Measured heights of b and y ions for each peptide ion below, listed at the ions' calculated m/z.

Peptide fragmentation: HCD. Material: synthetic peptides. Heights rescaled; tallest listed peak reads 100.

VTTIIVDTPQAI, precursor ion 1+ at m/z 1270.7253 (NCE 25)
428.250;100 [y4], 843.482;59 [b8], 528.339;43 [b5],
529.298;31 [y5], 415.255;24 [b4], 627.408;21 [b6],
1139.631;16 [b11], 742.435;15 [b7], 743.393;10 [y7],
856.477;8 [y8], 644.325;6 [y6], 1068.594;5 [b10],
302.171;3 [b3], 331.198;2 [y3], 940.535;1 [b9]

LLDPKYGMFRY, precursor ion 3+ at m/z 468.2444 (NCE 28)
531.266;100 [y8 2+], 836.376;22 [y6], 588.779;16 [y9 2+],
645.321;14 [y10 2+], 673.313;12 [y5], 482.739;9 [y7 2+],
227.175;7 [b2], 342.202;5 [b3], 485.251;3 [y3],
964.471;2 [y7], 616.291;2 [y4], 182.081;1 [y1],
1061.524;1 [y8], 338.182;1 [y2], 418.692;1 [y6 2+],
787.435;1 [b7], 284.179;1 [b5 2+], 243.129;1 [y3 2+],
308.649;1 [y4 2+], 337.160;1 [y5 2+]

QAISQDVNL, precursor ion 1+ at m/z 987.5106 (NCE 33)
313.187;100 [b3], 200.103;83 [b2], 643.305;22 [b6],
400.219;22 [b4], 246.145;20 [y2], 345.213;7 [y3],
460.240;6 [y4]

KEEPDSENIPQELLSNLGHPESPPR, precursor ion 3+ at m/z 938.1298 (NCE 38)
682.352;100 [y6], 175.119;60 [y1], 1042.469;44 [b9],
876.432;34 [y8], 456.257;33 [y4], 369.224;30 [y3],
1190.591;24 [y11], 929.385;22 [b8], 819.411;18 [y7],
1103.559;17 [y10], 989.516;15 [y9], 1303.675;14 [y12],
997.489;13 [b18 2+], 387.187;12 [b3], 258.145;9 [b2],
272.172;9 [y2]

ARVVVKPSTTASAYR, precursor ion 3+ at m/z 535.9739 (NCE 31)
653.446;100 [b6], 525.351;73 [b5], 477.238;65 [y9 2+],
668.336;49 [y6], 567.289;44 [y5], 375.753;38 [b7 2+],
769.384;37 [y7], 856.416;36 [y8], 496.251;36 [y4],
953.469;35 [y9], 426.282;19 [b4], 175.119;12 [y1],
419.269;12 [b8 2+], 541.285;10 [y10 2+], 228.146;6 [b2],
469.793;5 [b9 2+], 409.219;5 [y3], 520.317;5 [b10 2+],
689.888;4 [y13 2+], 327.214;3 [b3], 555.835;3 [b11 2+],
338.182;3 [y2], 634.870;2 [b13 2+], 640.354;2 [y12 2+],
590.820;2 [y11 2+], 599.351;1 [b12 2+], 334.672;1 [y6 2+],
837.531;1 [b8], 1081.564;1 [y10], 385.196;1 [y7 2+]

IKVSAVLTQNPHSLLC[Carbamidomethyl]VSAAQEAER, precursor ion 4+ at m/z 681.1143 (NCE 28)
703.337;100 [y6], 632.300;91 [y5], 801.472;89 [b15 2+],
861.406;84 [y8], 881.488;79 [b16 2+], 774.374;60 [y7],
504.241;56 [y4], 375.199;37 [y3], 744.930;26 [b14 2+],
931.022;24 [b17 2+], 650.028;21 [b18 3+], 431.207;15 [y8 2+],
352.172;14 [y6 2+], 598.392;14 [b6], 960.474;12 [y9],
974.538;12 [b18 2+], 175.119;12 [y1], 316.654;12 [y5 2+],
304.162;11 [y2], 711.476;11 [b7], 1010.056;9 [b19 2+],
242.186;9 [b2], 587.994;7 [b16 3+], 1045.575;6 [b20 2+],
341.255;6 [b3], 534.651;5 [b15 3+], 527.816;5 [b10 2+],
499.324;5 [b5], 387.691;3 [y7 2+], 356.242;3 [b7 2+]

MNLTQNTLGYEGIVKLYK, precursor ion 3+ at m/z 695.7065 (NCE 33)
246.091;100 [b2], 1169.656;78 [y10], 820.529;48 [y7],
147.113;34 [y1], 949.572;33 [y8], 551.355;30 [y4],
310.176;26 [y2], 1282.741;24 [y11], 650.424;22 [y5],
423.260;21 [y3], 359.175;19 [b3], 863.972;19 [y15 2+],
1112.635;19 [y9], 920.514;13 [y16 2+], 813.448;13 [y14 2+],
749.419;11 [y13 2+], 1383.788;11 [y12], 641.874;11 [y11 2+],
585.332;11 [y10 2+], 1497.831;9 [y13], 977.536;8 [y17 2+],
692.398;8 [y12 2+], 556.821;7 [y9 2+], 475.289;6 [y8 2+],
588.281;6 [b5], 410.768;4 [y7 2+], 460.222;4 [b4]

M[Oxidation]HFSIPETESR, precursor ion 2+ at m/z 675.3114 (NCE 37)
718.337;100 [y6], 1065.521;66 [y9], 918.453;63 [y8],
285.102;61 [b2], 262.151;37 [y2], 432.170;25 [b3],
492.241;20 [y4], 831.421;15 [y7], 175.119;14 [y1],
519.202;8 [b4], 601.794;5 [y10 2+], 621.284;4 [y5],
1202.580;4 [y10], 391.194;3 [y3], 632.286;2 [b5],
359.672;1 [y6 2+], 416.214;1 [y7 2+]

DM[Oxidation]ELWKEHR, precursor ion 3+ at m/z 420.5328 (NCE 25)
499.264;100 [y7 2+], 434.743;38 [y6 2+], 378.201;34 [y5 2+],
441.220;30 [y3], 312.178;22 [y2], 263.070;17 [b2],
572.782;16 [y8 2+], 175.119;15 [y1], 569.315;15 [y4],
285.161;13 [y4 2+], 392.112;12 [b3], 755.395;6 [y5],
505.196;5 [b4], 156.593;3 [y2 2+], 221.114;3 [y3 2+],
691.276;2 [b5], 543.240;1 [b8 2+], 868.479;1 [y6]

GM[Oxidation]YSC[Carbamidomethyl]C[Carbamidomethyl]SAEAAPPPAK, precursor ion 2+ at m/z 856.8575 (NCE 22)
509.308;100 [y5], 1204.407;51 [b11], 754.829;25 [y14 2+],
1345.588;15 [y13], 580.345;13 [y6], 1258.555;13 [y12],
412.255;12 [y4], 1098.525;12 [y11], 938.494;11 [y10],
205.064;9 [b2], 780.425;9 [y8], 651.382;8 [y7],
368.127;8 [b3], 1133.370;7 [b10], 851.462;7 [y9],
455.159;6 [b4], 1508.651;6 [y14], 1301.459;5 [b12],
315.203;5 [y3], 1062.333;5 [b9], 933.290;4 [b8],
775.221;3 [b6], 629.781;3 [y12 2+], 615.190;3 [b5],
862.253;2 [b7], 147.113;2 [y1], 673.297;2 [y13 2+],
1398.512;2 [b13], 1566.602;2 [b15], 828.347;2 [y15 2+],
218.150;1 [y2]

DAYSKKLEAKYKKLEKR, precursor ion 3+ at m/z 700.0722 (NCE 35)
303.214;100 [y2], 673.436;96 [y5], 175.119;86 [y1],
545.341;59 [y4], 801.531;59 [y6], 767.477;54 [y12 2+],
964.594;44 [y7], 703.430;42 [y11 2+], 875.041;35 [y14 2+],
187.071;30 [b2], 350.135;29 [b3], 482.801;26 [y7 2+],
582.367;25 [y9 2+], 831.525;21 [y13 2+], 432.257;17 [y3],
401.269;17 [y6 2+], 437.167;13 [b4], 646.888;13 [y10 2+],
546.848;12 [y8 2+], 956.573;11 [y15 2+], 567.811;10 [b10 2+],
1163.726;10 [y9], 1092.689;9 [y8], 713.390;9 [b12 2+],
649.343;8 [b11 2+], 806.441;8 [b7], 693.357;7 [b6],
1292.769;7 [y10], 935.483;7 [b8], 898.501;6 [b15 2+],
1006.520;6 [b9], 337.221;5 [y5 2+], 777.438;4 [b13 2+],
1405.853;3 [y11], 565.262;3 [b5], 1134.615;2 [b10]